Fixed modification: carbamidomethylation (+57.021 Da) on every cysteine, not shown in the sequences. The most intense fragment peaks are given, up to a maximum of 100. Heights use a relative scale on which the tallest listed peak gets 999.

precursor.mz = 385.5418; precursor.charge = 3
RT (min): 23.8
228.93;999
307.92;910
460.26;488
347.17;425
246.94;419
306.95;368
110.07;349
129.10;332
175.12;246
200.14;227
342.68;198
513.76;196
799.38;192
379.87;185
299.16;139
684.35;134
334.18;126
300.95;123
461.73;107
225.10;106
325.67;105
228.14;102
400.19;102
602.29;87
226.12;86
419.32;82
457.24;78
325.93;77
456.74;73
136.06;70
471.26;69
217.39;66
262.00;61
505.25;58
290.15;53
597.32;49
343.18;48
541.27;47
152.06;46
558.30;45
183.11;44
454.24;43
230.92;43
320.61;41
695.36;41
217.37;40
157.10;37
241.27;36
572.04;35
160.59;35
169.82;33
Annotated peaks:
y1 +R	175.12
y2 +D	290.15
y3 +G	347.17
y4 +L	460.26
y5 +H	597.32
y5^2+	299.16
y6 +S	684.35
y6^2+	342.68
y7 +D	799.38
y7^2+	400.19
y8^2+ +L	456.74
y9^2+ +N	513.76
b4	471.26
b5 +S	558.30
b6 +H	695.36
y9-17^2+	505.25
b2-17	226.12
b4-17	454.24
b5-17	541.27
precursor-17^3+	379.87
immonium H	110.07
y8^2+ M+1	457.24
Candidate sequences:
- KNLDSHLGDR (confidence 99%)
Chemical formula: C47H79N17O17; Intensity explained: 41%; Bond coverage: 9 of 9; Order taken from the database: none

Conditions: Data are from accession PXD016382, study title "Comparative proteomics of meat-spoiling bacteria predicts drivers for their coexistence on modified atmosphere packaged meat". Recorded for this sample: material: bacterial cells; medium: meat simulation medium; time: exponential growth phase. Protein cleavage by trypsin. Fragmentation: HCD; instrument: Q Exactive HF-X.